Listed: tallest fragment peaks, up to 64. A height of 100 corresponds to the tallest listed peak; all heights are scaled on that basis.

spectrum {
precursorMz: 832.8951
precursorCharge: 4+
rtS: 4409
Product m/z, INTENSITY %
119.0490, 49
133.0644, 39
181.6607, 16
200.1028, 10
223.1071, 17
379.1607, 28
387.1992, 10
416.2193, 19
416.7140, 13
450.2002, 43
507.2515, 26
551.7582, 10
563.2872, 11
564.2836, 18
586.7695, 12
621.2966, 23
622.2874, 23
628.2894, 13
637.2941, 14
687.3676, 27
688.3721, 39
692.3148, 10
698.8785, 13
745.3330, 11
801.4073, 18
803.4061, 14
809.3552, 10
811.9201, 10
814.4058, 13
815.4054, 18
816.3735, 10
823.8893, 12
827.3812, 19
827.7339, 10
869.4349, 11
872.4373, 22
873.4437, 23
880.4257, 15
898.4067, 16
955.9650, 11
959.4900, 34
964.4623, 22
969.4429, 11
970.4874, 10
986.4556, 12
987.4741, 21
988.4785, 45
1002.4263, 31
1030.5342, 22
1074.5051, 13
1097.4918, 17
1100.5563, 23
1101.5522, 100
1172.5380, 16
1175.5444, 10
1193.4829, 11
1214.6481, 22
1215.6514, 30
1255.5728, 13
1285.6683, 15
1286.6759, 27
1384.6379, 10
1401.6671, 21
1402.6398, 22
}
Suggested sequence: TNSSFHAAGEVATQPAWGTGEQAAQPLNGSTSR
Est. probability: 90%
Mods: none; Molecular formula: C140H214N44O51; Calculated mass: 3327.5505 Da; Mass error: +0.3 ppm; Matched intensity: 38%; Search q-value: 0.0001; Source protein: 4-hydroxyphenylalkanoate adenylyltransferase (fadD29, P95141); Residues: 3-35; Species: Mycobacterium tuberculosis; Order not shown by the fragments: T1-A7, G9-E10, V11-A12, P15-A16, W17-Q22, P26-L27, G29-R33
Fragment ions: 507.2515: y5 | 621.2966: y6 | 416.2193: y8++ | 959.4900: y9 | 1030.5342: y10 | 1101.5522: y11 | 880.4257: y17++ | 964.4623: y19++ | 745.3330: b7 | 816.3735: b8 | 1002.4263: b10 | 1172.5380: b12 | 586.7695: b12++ | 637.2941: b13++ | 1401.6671: b14 | 814.4058: y8-NH3 | 955.9650: y19-NH3++ | 1255.5728: b13-H2O | 628.2894: b13-H2O++ | 1384.6379: b14-NH3 | 692.3148: b14-H2O++ | 898.4067: b18-NH3++ | 1402.6398: b28-H2O++ | 200.1028: internal AAG
Apparently also in the isolation window: SYQAILDANPGSVEAK (2+), giving 379.1607: b3 | 450.2002: b4 | 687.3676: y7 | 801.4073: y8 | 987.4741: y10 | 1100.5563: y11

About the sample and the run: Sample from Mycobacterium tuberculosis H37Rv. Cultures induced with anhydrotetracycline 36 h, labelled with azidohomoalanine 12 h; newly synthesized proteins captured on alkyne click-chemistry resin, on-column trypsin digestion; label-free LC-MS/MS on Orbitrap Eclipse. Digested with trypsin. The instrument used was Orbitrap Eclipse.